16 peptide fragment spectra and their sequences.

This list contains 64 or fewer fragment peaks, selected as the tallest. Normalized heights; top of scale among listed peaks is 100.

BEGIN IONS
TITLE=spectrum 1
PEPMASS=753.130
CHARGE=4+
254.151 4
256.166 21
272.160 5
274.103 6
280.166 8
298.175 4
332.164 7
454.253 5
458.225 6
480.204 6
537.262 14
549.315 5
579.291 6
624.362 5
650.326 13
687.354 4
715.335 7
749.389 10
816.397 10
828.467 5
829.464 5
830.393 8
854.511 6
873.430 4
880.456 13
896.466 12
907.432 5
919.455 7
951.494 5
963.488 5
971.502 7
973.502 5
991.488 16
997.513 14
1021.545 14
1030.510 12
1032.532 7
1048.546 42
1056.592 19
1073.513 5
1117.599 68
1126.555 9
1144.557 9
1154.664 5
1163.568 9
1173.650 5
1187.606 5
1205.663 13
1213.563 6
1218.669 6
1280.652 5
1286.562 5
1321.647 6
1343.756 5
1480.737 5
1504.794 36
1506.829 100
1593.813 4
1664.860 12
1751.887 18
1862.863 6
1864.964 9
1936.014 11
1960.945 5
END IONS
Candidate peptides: {"RGSGSAQATQEALSALEAHIATHGDGFLRG isolated at M+1": "90%"}
Fragment assignments: 1751.887 [y(17)], 537.262 [b(11) 2+], 1030.510 [y(10)], 1664.860 [y(16)], 1936.014 [y(19)], 816.397 [b(9)], 1864.964 [y(18)], 1126.555 [y(11)-NH3], 1144.557 [b(12)], 1073.513 [b(11)], 549.315 [y(5)], 1480.737 [y(14)], 1280.652 [y(12)], 1593.813 [y(15)]

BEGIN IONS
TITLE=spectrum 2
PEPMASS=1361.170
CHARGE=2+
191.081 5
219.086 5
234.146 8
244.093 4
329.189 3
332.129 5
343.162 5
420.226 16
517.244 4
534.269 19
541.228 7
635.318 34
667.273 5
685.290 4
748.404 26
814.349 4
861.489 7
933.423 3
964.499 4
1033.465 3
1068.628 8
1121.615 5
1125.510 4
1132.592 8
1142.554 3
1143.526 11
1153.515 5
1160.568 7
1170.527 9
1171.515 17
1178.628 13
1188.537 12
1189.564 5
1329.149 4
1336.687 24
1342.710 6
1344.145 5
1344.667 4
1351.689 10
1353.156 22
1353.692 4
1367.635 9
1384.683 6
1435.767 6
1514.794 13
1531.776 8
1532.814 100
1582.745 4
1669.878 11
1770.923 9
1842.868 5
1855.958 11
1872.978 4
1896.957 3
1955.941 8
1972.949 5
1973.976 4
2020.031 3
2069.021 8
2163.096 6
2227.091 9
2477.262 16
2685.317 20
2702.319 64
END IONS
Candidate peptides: {"QDVNTGSFTTHPVGTGPYILTNWSK isolated at M+1": "99%"}
Fragment assignments: 1532.814 [y(14)], 635.318 [y(5)], 748.404 [y(6)], 1336.687 [y(12)], 534.269 [y(4)], 1171.515 [b(11)-NH3], 420.226 [y(3)], 2477.262 [y(23)], 1178.628 [y(10)], 1514.794 [y(14)-H2O], 1188.537 [b(11)], 1669.878 [y(15)], 1770.923 [y(16)], 1170.527 [b(11)-H2O], 1367.635 [b(13)-NH3], 2069.021 [b(20)-NH3], 1955.941 [b(19)-NH3], 234.146 [y(2)], 541.228 [b(5)-NH3], 861.489 [y(7)], 1435.767 [y(13)], 2163.096 [y(20)], 1121.615 [y(9)], 1972.949 [b(19)], 343.162 [b(3)], 244.093 [b(2)], 517.244 [y(4)-NH3], 685.290 [b(7)-NH3], 1033.465 [b(10)-H2O], 1142.554 [b(22)-NH3 2+]

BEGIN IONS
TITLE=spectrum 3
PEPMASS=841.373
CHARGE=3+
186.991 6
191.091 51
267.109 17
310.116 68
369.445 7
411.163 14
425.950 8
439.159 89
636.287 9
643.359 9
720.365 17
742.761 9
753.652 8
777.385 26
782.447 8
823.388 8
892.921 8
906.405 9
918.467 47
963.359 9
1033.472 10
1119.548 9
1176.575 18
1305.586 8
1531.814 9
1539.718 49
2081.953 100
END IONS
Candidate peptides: {"DGHEPEAASSPHEGSNPTATTGTNR isolated at M+2": "90%"}
Fragment assignments: 2081.953 [y(21)], 439.159 [b(4)], 310.116 [b(3)], 1539.718 [y(15)], 918.467 [y(9)], 1176.575 [y(12)], 267.109 [internal-HE], 720.365 [y(7)], 411.163 [a(4)], 1119.548 [y(11)], 892.921 [y(18) 2+]

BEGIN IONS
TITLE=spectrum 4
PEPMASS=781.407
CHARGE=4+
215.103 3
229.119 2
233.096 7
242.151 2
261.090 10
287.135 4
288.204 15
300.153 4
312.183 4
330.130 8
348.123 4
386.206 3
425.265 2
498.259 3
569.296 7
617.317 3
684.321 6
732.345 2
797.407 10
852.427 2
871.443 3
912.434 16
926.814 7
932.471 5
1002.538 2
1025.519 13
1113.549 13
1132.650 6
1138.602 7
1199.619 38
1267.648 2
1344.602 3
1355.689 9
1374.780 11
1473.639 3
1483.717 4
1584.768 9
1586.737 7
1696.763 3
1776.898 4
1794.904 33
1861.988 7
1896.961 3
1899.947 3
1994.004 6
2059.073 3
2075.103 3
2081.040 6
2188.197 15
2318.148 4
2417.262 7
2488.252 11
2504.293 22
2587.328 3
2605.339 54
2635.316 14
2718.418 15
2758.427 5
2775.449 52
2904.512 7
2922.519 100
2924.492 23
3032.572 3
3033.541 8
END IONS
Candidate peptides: {"AQFGLTSNDIGRPFQDLEISYRPVELR isolated at M+1": "85%"}
Fragment assignments: 2922.519 [y(25)], 2605.339 [y(22)], 2775.449 [y(24)], 2504.293 [y(21)], 2188.197 [y(18)], 2718.418 [y(23)], 288.204 [y(2)], 1374.780 [y(11)], 3033.541 [y(26)-NH3], 2417.262 [y(20)], 2904.512 [y(25)-H2O], 1861.988 [y(15)], 1132.650 [y(9)], 2758.427 [y(24)-NH3], 3032.572 [y(26)-H2O], 2075.103 [y(17)], 2587.328 [y(22)-H2O], 229.119 [internal-DI], 1002.538 [y(8)-NH3]

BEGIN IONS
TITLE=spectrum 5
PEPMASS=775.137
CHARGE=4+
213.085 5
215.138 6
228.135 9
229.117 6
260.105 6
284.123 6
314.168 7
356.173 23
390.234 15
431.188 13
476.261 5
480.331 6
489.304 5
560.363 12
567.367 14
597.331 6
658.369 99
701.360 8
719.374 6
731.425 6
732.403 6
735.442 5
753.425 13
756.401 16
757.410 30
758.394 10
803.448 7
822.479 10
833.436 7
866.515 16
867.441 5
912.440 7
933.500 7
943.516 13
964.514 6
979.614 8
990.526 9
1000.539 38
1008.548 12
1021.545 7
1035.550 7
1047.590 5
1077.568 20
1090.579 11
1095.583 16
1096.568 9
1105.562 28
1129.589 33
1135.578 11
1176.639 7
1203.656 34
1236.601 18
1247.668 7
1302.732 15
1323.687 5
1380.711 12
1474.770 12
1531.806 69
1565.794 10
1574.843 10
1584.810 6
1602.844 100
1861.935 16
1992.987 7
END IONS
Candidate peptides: {"FAHPERPALAIVGDGAMQMN[Deamidated]GMAELVTAAK": "98%"}
Fragment assignments: 1602.844 [b(16)], 1531.806 [b(15)], 1203.656 [b(11)], 757.410 [b(15)-H2O 2+], 1105.562 [y(11)], 356.173 [b(3)], 1236.601 [y(12)], 1861.935 [b(18)], 1302.732 [b(12)], 390.234 [y(4)], 1474.770 [b(14)], 1090.579 [b(10)], 1574.843 [a(16)], 990.526 [y(10)], 933.500 [y(9)], 1992.987 [b(19)], 731.425 [y(7)], 260.105 [internal-MQ], 1584.810 [b(16)-H2O], 867.441 [b(17) 2+], 489.304 [y(5)]

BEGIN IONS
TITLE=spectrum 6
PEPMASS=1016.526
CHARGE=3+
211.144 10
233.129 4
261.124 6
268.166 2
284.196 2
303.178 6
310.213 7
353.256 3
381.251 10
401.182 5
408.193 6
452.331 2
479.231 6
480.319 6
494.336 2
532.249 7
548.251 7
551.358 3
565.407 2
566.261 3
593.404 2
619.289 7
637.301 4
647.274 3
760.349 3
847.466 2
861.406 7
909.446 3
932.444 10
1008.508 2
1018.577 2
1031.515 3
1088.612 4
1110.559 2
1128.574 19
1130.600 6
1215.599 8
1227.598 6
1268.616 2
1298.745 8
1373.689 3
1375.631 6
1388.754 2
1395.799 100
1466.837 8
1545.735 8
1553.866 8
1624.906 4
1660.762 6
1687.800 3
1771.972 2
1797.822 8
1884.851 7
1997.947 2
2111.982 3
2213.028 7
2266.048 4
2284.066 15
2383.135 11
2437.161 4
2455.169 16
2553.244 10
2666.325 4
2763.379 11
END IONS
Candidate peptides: {"IGLPLVAVATNLSHDGLC[Carbamidomethyl]SPVATLDNDAGR isolated at M+1": "99%"}
Fragment assignments: 1128.574 [y(11)], 2284.066 [y(22)], 2383.135 [y(23)], 2763.379 [y(27)], 2553.244 [y(25)], 211.144 [internal-LP], 932.444 [y(9)], 381.251 [b(4)], 1545.735 [y(15)], 1797.822 [y(17)], 1215.599 [y(12)], 1884.851 [y(18)], 532.249 [y(5)], 861.406 [y(8)], 2213.028 [y(21)], 310.213 [internal-PLV], 1660.762 [y(16)], 1375.631 [y(13)], 480.319 [internal-PLVAV], 303.178 [y(3)], 1227.598 [y(24) 2+], 401.182 [y(4)-NH3], 2666.325 [y(26)], 2437.161 [y(24)-NH3], 2266.048 [y(22)-H2O], 2111.982 [y(20)], 647.274 [y(6)], 551.358 [internal-PLVAVA], 353.256 [a(4)], 1373.689 [y(27)-NH3 2+], 1031.515 [y(10)], 1997.947 [y(19)], 268.166 [internal-GLP], 494.336 [b(5)], 593.404 [b(6)], 1268.616 [y(25)-NH3 2+], 1110.559 [y(11)-H2O], 565.407 [a(6)], 284.196 [b(3)]

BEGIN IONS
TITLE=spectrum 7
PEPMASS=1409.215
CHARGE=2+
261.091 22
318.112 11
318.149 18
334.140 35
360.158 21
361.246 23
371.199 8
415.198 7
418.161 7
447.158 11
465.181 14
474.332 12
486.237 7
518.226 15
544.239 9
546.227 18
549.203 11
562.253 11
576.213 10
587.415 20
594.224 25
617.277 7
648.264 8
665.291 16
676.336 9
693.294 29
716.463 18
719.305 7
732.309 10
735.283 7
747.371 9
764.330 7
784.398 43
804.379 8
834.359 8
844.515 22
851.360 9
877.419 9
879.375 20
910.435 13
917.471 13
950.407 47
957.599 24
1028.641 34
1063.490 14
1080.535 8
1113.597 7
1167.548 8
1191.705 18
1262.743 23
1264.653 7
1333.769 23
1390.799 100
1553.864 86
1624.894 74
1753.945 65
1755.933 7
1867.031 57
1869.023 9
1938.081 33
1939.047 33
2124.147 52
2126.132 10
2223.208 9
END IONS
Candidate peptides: {"FGEMEVWALEAYGAAYALQELLTIK isolated at M+1": "99%"}
Fragment assignments: 1390.799 [y(13)], 1553.864 [y(14)], 1624.894 [y(15)], 1753.945 [y(16)], 1867.031 [y(17)], 2124.147 [y(19)], 950.407 [b(8)], 334.140 [b(3)], 1028.641 [y(9)], 1938.081 [y(18)], 693.294 [b(6)], 594.224 [b(5)], 957.599 [y(8)], 361.246 [y(3)], 1333.769 [y(12)], 1262.743 [y(11)], 261.091 [internal-EM], 844.515 [y(7)], 360.158 [internal-MEV], 587.415 [y(5)], 879.375 [b(7)], 1191.705 [y(10)], 716.463 [y(6)], 1063.490 [b(9)], 465.181 [b(4)], 474.332 [y(4)], 318.112 [internal-GEM], 447.158 [internal-GEME], 576.213 [b(5)-H2O], 2223.208 [y(20)], 486.237 [internal-EVWA], 415.198 [internal-EVW]

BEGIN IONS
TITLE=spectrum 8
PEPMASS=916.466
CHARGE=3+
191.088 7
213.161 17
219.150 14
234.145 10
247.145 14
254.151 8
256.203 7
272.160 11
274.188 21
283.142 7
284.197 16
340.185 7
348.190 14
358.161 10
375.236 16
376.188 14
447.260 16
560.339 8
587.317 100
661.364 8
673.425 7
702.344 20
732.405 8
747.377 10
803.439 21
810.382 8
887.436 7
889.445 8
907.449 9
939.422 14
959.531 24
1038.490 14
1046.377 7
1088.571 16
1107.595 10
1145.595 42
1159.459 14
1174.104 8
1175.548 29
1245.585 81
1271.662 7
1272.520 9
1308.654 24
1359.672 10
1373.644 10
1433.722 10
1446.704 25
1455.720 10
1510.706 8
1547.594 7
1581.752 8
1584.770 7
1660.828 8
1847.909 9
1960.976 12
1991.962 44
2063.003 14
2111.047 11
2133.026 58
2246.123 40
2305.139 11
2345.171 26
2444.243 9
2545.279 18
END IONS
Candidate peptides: {"VLLDELAPEIAAHQPFNGSAGPEDVR isolated at M+2": "90%"}
Fragment assignments: 1245.585 [y(12)], 1991.962 [y(19)], 274.188 [y(2)], 213.161 [b(2)], 2063.003 [y(20)], 2305.139 [y(22)], 358.161 [internal-LDE], 1373.644 [y(13)], 1581.752 [y(15)], 1510.706 [y(14)], 887.436 [y(9)], 340.185 [internal-PEI]

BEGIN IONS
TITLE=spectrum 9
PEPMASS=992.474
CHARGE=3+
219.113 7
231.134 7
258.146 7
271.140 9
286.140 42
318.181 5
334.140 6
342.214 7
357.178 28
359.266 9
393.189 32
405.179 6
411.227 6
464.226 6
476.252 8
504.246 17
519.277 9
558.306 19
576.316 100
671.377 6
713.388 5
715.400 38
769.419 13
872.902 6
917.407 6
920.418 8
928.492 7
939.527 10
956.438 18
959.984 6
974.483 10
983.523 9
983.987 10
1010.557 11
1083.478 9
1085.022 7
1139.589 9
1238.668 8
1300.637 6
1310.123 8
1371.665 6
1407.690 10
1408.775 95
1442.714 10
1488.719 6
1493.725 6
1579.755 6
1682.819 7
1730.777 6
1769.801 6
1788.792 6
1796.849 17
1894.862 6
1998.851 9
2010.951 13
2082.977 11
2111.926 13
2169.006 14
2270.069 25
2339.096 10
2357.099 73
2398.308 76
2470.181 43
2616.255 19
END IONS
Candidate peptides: {"ADVAFLSTSAVDNGHC[Carbamidomethyl]YHQAQENVLVK isolated at M+2": "90%"}
Fragment assignments: 2357.099 [y(21)], 2470.181 [y(22)], 286.140 [b(3)], 357.178 [b(4)], 2270.069 [y(20)], 956.438 [y(16) 2+], 1796.849 [y(15)], 504.246 [b(5)], 2169.006 [y(19)], 2010.951 [y(17)], 1010.557 [y(9)-H2O], 2339.096 [y(21)-H2O], 359.266 [y(3)], 476.252 [a(5)], 1085.022 [y(19) 2+], 1682.819 [y(14)], 258.146 [a(3)], 1488.719 [y(12)], 1894.862 [y(16)-NH3], 318.181 [internal-VAF]

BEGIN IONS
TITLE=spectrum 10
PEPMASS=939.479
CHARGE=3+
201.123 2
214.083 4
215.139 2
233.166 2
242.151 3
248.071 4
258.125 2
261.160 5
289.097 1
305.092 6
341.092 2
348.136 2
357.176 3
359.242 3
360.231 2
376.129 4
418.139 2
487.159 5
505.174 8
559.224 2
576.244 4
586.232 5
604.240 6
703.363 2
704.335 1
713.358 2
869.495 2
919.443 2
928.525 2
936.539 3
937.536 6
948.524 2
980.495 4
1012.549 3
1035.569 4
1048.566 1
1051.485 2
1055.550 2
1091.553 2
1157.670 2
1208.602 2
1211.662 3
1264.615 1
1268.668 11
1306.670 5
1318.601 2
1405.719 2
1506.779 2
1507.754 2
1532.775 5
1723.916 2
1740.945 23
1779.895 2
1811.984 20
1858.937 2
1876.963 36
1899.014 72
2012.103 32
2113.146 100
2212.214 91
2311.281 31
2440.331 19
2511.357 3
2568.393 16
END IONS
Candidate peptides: {"SC[Carbamidomethyl]GAEVVTISAPFTGAVRPEQVAEALR isolated at M+1": "90%"}
Fragment assignments: 2113.146 [y(20)], 2212.214 [y(21)], 1899.014 [y(18)], 2012.103 [y(19)], 2311.281 [y(22)], 1740.945 [y(16)], 1811.984 [y(17)], 2440.331 [y(23)], 2568.393 [y(25)], 505.174 [b(5)], 604.240 [b(6)], 305.092 [b(3)], 586.232 [b(6)-H2O], 487.159 [b(5)-H2O], 376.129 [b(4)], 248.071 [b(2)], 576.244 [a(6)], 1012.549 [y(9)], 1211.662 [y(23)-H2O 2+], 357.176 [internal-EQV], 2511.357 [y(24)], 359.242 [y(3)], 1723.916 [y(16)-NH3], 201.123 [internal-VT], 418.139 [internal-C[Carbamidomethyl]GAE], 348.136 [a(4)], 215.139 [internal-TI], 1048.566 [y(20)-NH3 2+], 289.097 [internal-C[Carbamidomethyl]GA]

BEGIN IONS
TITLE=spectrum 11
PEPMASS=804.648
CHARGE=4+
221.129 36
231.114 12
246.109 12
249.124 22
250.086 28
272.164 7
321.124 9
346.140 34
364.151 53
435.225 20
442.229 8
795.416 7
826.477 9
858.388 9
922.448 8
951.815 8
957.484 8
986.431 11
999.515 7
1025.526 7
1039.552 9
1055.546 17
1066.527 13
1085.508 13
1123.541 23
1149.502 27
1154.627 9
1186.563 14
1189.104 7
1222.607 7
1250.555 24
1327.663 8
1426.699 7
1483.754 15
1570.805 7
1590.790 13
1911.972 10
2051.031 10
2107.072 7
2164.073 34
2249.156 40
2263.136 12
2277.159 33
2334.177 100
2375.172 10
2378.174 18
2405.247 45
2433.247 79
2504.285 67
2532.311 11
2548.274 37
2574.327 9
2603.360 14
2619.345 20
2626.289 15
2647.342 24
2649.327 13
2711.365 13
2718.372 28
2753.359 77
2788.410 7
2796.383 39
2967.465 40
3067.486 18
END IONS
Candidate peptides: {"FTDVPARPVGEAGTYLDRPGFQHGGIGVAAC[Carbamidomethyl]": "90%"}
Fragment assignments: 2753.359 [y(27)], 364.151 [b(3)], 2967.465 [y(29)], 2796.383 [b(27)], 221.129 [a(2)], 346.140 [b(3)-H2O], 250.086 [y(2)], 249.124 [b(2)], 435.225 [internal-GTYL], 2626.289 [b(25)], 1483.754 [b(29) 2+], 231.114 [b(2)-H2O], 2375.172 [b(22)], 321.124 [y(3)], 1222.607 [b(12)-H2O], 1426.699 [y(14)]

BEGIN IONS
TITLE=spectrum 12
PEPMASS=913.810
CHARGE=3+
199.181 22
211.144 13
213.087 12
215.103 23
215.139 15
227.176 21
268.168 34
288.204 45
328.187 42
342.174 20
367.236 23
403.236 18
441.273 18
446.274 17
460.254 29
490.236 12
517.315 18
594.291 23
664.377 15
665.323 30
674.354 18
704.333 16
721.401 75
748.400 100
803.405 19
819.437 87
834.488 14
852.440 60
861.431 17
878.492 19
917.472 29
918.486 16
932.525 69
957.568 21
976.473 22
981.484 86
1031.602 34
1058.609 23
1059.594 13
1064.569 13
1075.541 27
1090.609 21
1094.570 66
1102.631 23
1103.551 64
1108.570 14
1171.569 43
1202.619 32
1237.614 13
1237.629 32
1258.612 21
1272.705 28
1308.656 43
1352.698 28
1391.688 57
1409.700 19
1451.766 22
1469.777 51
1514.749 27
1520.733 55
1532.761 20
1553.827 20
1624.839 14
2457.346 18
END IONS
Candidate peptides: {"ILGTVLENADGSFNTLLEMGFASAIR": "90%"}
Fragment assignments: 981.484 [y(9)], 721.401 [y(7)], 1094.570 [y(10)], 852.440 [y(8)], 288.204 [y(2)], 1514.749 [b(15)-H2O], 367.236 [b(4)-H2O], 199.181 [a(2)], 227.176 [b(2)], 1532.761 [b(15)], 517.315 [y(5)], 446.274 [y(4)], 664.377 [y(6)]
Likely also present: LAFALADKDYEATEVAVLAPFTDLR [z=3] - 403.236 [b(4)], 748.400 [y(6)], 819.437 [y(7)], 932.525 [y(8)], 1102.631 [y(10)], 1108.570 [b(10)], 1237.614 [b(11)], 1308.656 [b(12)], 1409.700 [b(13)]

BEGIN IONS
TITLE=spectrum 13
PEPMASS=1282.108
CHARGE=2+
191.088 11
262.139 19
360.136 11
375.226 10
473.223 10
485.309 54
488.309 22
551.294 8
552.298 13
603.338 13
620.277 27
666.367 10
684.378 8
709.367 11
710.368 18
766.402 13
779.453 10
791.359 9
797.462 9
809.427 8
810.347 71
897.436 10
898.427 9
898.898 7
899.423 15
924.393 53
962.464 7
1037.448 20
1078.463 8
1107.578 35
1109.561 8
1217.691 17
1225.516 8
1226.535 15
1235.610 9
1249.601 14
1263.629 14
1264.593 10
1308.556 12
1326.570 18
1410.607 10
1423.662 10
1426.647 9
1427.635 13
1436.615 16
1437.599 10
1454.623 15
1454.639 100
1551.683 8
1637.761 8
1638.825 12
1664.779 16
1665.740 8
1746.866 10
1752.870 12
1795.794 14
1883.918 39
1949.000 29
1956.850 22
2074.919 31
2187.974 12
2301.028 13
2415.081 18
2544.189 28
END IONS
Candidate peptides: {"RGHNETDNPGFTQPLMYDLIDK isolated at M+2": "99%"}
Fragment assignments: 1454.639 [b(13)], 810.347 [b(7)], 924.393 [b(8)], 1107.578 [y(9)], 620.277 [internal-PLMYD], 488.309 [y(4)], 1037.448 [b(18) 2+], 262.139 [y(2)], 1326.570 [b(12)], 2415.081 [b(21)], 1436.615 [b(13)-H2O], 1664.779 [b(15)], 1795.794 [b(16)], 766.402 [y(6)], 603.338 [y(5)], 1308.556 [b(12)-H2O], 897.436 [y(7)], 375.226 [y(3)], 1437.599 [b(13)-NH3], 898.427 [b(16) 2+], 1235.610 [y(10)], 1426.647 [a(13)], 1225.516 [b(11)], 1551.683 [b(14)], 1078.463 [b(10)]

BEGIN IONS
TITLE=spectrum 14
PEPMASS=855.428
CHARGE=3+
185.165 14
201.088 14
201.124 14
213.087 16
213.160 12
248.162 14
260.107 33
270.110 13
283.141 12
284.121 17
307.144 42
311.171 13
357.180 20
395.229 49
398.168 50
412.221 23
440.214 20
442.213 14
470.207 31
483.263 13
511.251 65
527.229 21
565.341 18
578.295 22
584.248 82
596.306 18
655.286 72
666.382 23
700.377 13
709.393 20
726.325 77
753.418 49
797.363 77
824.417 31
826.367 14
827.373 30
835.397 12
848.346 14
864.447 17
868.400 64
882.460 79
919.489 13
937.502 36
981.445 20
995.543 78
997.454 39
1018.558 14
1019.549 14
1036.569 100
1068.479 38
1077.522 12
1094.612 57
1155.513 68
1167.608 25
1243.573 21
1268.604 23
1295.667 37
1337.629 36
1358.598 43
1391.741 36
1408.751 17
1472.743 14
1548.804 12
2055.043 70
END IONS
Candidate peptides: {"GPDGIGVIDLVMQLSAEAAAAGGYC[Carbamidomethyl]K isolated at M+1": "90%"}
Fragment assignments: 1036.569 [b(11)], 584.248 [y(5)], 726.325 [y(7)], 797.363 [y(8)], 655.286 [y(6)], 1155.513 [y(12)], 868.400 [y(9)], 307.144 [y(2)], 1068.479 [y(11)], 1295.667 [b(13)], 937.502 [b(10)], 260.107 [internal-MQ], 824.417 [b(9)], 470.207 [y(3)], 1167.608 [b(12)], 412.221 [a(5)], 1268.604 [y(13)], 578.295 [b(7)-H2O], 527.229 [y(4)], 440.214 [b(5)], 709.393 [b(8)], 596.306 [b(7)], 1408.751 [b(14)], 213.087 [internal-PD], 201.124 [internal-LS], 185.165 [internal-VI-CO], 201.088 [internal-AE], 1018.558 [b(11)-H2O], 270.110 [b(3)], 919.489 [b(10)-H2O], 1548.804 [b(16)-H2O], 213.160 [internal-VI]

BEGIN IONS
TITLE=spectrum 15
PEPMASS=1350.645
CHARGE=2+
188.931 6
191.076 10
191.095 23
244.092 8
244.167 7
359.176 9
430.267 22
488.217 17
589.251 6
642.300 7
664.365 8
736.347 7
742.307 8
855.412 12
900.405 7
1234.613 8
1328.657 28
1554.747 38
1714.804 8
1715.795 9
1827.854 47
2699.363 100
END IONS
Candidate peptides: {"MLNEIDGVLC[Carbamidomethyl]PEPEGAFYAYPSVK isolated at M+1": "90%"}
Fragment assignments: 1827.854 [y(16)], 1554.747 [y(14)], 1328.657 [y(12)], 430.267 [y(4)], 488.217 [b(4)], 359.176 [b(3)], 1715.795 [y(15) 13C], 244.092 [internal-NE], 1714.804 [y(15)], 664.365 [y(6)]

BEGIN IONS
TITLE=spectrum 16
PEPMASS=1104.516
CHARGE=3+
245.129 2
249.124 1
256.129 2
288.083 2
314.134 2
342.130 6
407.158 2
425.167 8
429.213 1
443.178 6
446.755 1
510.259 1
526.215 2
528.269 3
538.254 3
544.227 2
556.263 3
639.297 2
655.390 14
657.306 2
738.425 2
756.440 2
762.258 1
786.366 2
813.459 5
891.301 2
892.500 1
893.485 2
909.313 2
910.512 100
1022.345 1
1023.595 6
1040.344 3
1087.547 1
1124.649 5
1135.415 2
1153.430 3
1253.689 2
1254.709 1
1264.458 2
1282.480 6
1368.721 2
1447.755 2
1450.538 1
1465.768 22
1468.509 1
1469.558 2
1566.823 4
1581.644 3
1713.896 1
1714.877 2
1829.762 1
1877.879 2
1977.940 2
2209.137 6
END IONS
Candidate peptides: {"DDGFTDEEMLEW[Oxidation]LFTPDETLPGTPAQALR isolated at M+1": "90%"}
Fragment assignments: 910.512 [y(9)], 1465.768 [y(14)], 655.390 [y(6)], 1023.595 [y(10)], 342.130 [internal-PDE], 443.178 [internal-TPDE], 1282.480 [b(11)], 1124.649 [y(11)], 813.459 [y(8)], 1566.823 [y(15)], 556.263 [internal-PDETL], 1040.344 [b(9)], 1153.430 [b(10)], 288.083 [b(3)], 1447.755 [y(14)-H2O], 891.301 [b(8)-H2O], 738.425 [y(7)-H2O], 256.129 [internal-PGT], 909.313 [b(8)], 314.134 [internal-TPD], 1368.721 [y(13)], 893.485 [y(9)-NH3], 756.440 [y(7)], 1253.689 [y(12)], 446.755 [y(9)-H2O 2+], 1713.896 [y(16)], 1022.345 [b(9)-H2O], 892.500 [y(9)-H2O], 762.258 [b(7)-H2O], 249.124 [internal-FT]

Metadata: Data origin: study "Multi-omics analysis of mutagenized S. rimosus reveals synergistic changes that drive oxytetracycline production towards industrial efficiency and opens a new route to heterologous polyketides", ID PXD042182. The biological material was derived from Streptomyces rimosus subsp. rimosus. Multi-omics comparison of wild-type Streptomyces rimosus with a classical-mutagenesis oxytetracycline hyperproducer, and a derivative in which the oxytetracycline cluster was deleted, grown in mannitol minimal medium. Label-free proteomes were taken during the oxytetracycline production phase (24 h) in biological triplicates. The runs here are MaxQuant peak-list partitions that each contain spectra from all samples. Protein digestion was performed with trypsin. Data were collected on Q Exactive HF. Where isotope peaks gave a fragment's charge, it was converted to its singly charged m/z.